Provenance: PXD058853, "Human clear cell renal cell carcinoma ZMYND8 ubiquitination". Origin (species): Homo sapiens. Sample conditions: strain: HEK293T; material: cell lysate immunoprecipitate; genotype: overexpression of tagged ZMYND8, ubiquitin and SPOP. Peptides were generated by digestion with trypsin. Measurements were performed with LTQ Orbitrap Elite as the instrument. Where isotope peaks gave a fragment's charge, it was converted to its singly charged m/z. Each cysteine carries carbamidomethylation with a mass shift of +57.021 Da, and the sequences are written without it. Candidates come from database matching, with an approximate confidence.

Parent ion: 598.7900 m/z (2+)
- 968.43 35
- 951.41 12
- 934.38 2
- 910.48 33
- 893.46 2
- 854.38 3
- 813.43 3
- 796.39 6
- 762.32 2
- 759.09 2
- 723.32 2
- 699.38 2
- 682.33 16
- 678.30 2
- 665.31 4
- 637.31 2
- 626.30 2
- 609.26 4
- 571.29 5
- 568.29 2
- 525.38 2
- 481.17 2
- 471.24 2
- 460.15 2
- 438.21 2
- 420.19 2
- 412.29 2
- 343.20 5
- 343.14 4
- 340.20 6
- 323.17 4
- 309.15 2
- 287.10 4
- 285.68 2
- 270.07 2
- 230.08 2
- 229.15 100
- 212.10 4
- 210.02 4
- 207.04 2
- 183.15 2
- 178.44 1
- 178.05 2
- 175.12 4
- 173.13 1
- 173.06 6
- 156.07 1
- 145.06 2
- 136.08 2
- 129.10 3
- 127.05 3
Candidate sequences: {"GDNPNKPMNPL": "secure, 99%"}
Modified residues: none | Monoisotopic mass: 1195.5656 Da | Backbone bonds with an ion: 6 of 10 | Organism: Homo sapiens | Observed mass: 1195.565 Da | Peptide ends: one end was not made by the enzyme
Fragment ions: y2+ = 229.15, y3+ = 343.20, y5+ = 571.29, y7+ = 813.43, y8+ = 910.48, b2+ = 173.06, b3+ = 287.10, b8+ = 854.38, b9+ = 968.43, y8-NH3+ = 893.46, b3-NH3+ = 270.07, b6-NH3+ = 609.26, b9-NH3+ = 951.41, a2+ = 145.06, internal NP = 212.10, internal DN = 230.08, internal PNK = 340.20, internal PMN = 343.14, internal NKPM = 471.24, internal PNKPM = 568.29, internal PNKPMN = 682.33